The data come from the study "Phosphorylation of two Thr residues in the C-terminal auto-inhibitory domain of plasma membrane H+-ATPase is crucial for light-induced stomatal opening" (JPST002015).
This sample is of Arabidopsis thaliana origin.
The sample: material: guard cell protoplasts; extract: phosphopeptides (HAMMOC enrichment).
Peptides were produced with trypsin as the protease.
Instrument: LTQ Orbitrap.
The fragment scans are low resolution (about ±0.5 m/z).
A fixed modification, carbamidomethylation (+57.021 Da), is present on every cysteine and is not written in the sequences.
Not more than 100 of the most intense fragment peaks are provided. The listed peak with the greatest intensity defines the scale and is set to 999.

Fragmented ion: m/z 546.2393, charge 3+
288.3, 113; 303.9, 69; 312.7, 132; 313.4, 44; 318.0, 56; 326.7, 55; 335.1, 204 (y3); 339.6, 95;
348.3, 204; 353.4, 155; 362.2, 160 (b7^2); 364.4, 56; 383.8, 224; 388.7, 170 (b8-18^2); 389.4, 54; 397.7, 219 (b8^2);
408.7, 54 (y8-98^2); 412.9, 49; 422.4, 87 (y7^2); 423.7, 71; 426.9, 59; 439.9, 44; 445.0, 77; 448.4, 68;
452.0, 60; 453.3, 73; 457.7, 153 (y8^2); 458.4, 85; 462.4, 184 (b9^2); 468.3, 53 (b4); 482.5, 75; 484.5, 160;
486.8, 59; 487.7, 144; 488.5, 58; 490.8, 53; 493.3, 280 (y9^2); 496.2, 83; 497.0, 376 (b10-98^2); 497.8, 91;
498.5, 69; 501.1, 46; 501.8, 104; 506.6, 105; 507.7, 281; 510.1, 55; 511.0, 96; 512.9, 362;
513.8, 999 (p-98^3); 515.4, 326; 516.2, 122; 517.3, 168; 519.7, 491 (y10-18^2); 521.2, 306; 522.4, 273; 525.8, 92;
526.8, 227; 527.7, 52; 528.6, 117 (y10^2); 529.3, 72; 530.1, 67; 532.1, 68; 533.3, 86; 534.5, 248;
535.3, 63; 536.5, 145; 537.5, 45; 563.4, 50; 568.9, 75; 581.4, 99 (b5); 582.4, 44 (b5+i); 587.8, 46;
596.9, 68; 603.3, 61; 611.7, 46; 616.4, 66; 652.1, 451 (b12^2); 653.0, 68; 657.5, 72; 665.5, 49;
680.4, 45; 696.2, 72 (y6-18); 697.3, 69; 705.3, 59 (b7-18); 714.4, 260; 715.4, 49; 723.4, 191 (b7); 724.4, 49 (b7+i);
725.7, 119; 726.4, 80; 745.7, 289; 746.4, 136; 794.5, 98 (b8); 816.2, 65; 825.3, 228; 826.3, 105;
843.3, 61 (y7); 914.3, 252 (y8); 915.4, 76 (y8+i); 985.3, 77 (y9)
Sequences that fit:
1. HKDSLAAAES(ph)PDGMK | 0.99
Calculated mass: 1635.6964 Da; Matched intensity: 39%; Bond coverage: 7 of 14; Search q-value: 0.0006; Observed mass: 1635.696 Da; Residues whose order the peaks leave open: H1-S4, S10-D12, G13-K15